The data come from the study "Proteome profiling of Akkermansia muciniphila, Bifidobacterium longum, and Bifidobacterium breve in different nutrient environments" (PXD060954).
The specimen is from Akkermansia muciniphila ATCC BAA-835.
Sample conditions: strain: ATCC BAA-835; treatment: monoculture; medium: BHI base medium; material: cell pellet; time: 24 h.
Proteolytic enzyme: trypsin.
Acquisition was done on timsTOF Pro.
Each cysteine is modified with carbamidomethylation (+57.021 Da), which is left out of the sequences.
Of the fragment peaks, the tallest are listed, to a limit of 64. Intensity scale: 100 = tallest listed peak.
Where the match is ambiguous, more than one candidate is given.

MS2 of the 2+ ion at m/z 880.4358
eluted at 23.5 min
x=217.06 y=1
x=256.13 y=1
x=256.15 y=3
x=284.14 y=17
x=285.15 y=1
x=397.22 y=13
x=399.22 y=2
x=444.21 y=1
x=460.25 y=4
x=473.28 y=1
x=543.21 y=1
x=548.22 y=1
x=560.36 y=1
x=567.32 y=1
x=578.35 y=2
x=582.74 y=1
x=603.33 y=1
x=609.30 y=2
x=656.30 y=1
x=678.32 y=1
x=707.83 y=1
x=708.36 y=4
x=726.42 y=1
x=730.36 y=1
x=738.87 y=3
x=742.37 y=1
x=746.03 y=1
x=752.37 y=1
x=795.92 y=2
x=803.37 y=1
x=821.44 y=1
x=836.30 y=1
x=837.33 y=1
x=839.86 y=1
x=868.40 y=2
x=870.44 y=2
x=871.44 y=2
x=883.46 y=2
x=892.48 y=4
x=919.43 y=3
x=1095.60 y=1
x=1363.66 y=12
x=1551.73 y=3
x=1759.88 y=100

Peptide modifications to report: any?
None.

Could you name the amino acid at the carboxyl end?
Arginine (R)

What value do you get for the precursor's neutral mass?
1758.857 Da, from (m/z − 1.00728) × 2.

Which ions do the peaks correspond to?
y4	460.25
y6 +FT	708.36
y7 +I	821.44
y8 +A	892.48
y12	1363.66
y13^2 +I	738.87
b2 +PW	284.14
b3 +I	397.22
b5 +PD	609.30
b7 +QM	868.40
y13-NH3^2	730.36
a2	256.15
precursor-H2O^2	871.44
precursor	1759.88
internal PDQMAI	656.30

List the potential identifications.
PWIPDQMAIFTPSTR (confidence 0.90)

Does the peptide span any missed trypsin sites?
No.

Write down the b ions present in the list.
b2, b3, b5 and b7.